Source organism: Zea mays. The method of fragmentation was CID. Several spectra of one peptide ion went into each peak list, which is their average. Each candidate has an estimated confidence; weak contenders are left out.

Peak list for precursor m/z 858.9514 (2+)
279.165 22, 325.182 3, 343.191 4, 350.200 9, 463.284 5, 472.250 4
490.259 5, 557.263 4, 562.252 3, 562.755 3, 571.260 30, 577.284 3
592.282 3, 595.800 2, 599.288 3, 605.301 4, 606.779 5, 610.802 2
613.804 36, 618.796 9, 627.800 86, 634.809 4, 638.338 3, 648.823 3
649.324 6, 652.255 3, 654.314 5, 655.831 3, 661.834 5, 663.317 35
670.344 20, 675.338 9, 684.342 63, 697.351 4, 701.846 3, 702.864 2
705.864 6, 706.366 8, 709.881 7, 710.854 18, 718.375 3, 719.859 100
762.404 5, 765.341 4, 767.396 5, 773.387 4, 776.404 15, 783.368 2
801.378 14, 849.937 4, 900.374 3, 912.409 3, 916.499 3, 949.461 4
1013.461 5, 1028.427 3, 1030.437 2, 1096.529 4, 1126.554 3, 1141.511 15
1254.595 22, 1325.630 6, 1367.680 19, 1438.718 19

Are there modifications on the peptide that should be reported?
Nope.

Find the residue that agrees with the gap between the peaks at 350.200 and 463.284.
The distance between the peaks is 113.084, which fits the residue mass of leucine or isoleucine (L/I), 113.084.

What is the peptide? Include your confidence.
LGATFSSHPNELIALF
How sure: near certain, 99%
Close rivals: none

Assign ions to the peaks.
279.165 y2, 325.182 b4-H2O, 343.191 b4, 350.200 y3, 463.284 y4, 472.250 b5-H2O, 490.259 b5, 562.252 b11-H2O^2, 562.755 b11-NH3^2, 571.260 b11^2, 577.284 b6, 605.301 y11-H2O^2, 618.796 b12-H2O^2, 627.800 b12^2, 638.338 internal-PNELIA, 675.338 b13-H2O^2, 684.342 b13^2, 710.854 b14-H2O^2, 719.859 b14^2, 767.396 b15-H2O^2, 773.387 a8, 776.404 b15^2, 783.368 b8-H2O, 801.378 b8, 849.937 p-H2O^2, 916.499 y8, 1141.511 b11, 1254.595 b12, 1367.680 b13, 1438.718 b14

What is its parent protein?
Sucrose synthase 1 (SH-1, P04712), residues 15 to 30.